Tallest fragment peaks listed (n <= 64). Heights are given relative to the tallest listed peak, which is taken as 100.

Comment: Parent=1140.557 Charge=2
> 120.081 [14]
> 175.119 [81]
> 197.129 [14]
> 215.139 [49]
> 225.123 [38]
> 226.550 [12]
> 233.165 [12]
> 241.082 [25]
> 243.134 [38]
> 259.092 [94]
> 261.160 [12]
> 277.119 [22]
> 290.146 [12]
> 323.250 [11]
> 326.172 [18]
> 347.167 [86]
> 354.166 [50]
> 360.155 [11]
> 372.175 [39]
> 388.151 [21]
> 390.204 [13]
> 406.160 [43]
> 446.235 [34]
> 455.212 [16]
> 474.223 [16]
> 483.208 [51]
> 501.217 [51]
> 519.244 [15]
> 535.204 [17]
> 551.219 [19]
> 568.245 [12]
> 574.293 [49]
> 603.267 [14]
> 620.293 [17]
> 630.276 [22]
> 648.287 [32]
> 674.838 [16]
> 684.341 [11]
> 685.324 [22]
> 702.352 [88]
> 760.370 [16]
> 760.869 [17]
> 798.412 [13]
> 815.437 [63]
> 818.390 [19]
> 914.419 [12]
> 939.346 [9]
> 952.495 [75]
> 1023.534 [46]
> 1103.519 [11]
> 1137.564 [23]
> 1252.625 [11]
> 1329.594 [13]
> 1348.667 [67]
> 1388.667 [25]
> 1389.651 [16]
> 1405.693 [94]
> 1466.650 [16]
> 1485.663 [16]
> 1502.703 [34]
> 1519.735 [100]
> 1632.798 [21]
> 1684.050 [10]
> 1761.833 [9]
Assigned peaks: [(175.119, "y1 +R"), (290.146, "y2 +D"), (347.167, "y3 +G"), (446.235, "y4 +V"), (574.293, "y5 +Q"), (702.352, "y6 +Q"), (815.437, "y7 +I"), (952.495, "y8 +H"), (1023.534, "y9 +A"), (1137.564, "y10 +N"), (1348.667, "y12 +PN"), (674.838, "y12^2"), (1405.693, "y13 +G"), (1519.735, "y14 +N"), (760.370, "y14^2"), (243.134, "b2 +EL"), (372.175, "b3 +E"), (501.217, "b4 +E"), (648.287, "b5 +F"), (684.341, "y6-H2O"), (685.324, "y6-NH3"), (798.412, "y7-NH3"), (1388.667, "y13-NH3"), (1502.703, "y14-NH3"), (225.123, "b2-H2O"), (354.166, "b3-H2O"), (483.208, "b4-H2O"), (630.276, "b5-H2O"), (914.419, "b8-H2O"), (215.139, "a2"), (620.293, "a5"), (233.165, "internal FI-CO"), (241.082, "internal EE-H2O"), (259.092, "internal EE"), (261.160, "internal FI"), (277.119, "internal EF"), (388.151, "internal EEF-H2O"), (390.204, "internal EFI"), (406.160, "internal EEF"), (519.244, "internal LEEF"), (120.081, "immonium F"), (760.869, "y14^2+i")]
Proposed peptide: ELEEFINGPNNAHIQQVGDR, 0.99
PTMs: none | Backbone bonds with an ion: 17 of 19 | Protein: Clathrin heavy chain 1 (CLTC, Q00610) | Species: Homo sapiens | Observed mass: 2279.099 Da | Order not shown by the fragments: E1-L2, P9-N10

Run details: Material from Homo sapiens was analysed. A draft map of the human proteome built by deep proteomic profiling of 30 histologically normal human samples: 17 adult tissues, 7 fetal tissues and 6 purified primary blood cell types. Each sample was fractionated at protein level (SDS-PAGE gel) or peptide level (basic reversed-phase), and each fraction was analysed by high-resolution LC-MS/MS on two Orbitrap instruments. Fragmentation was carried out by HCD.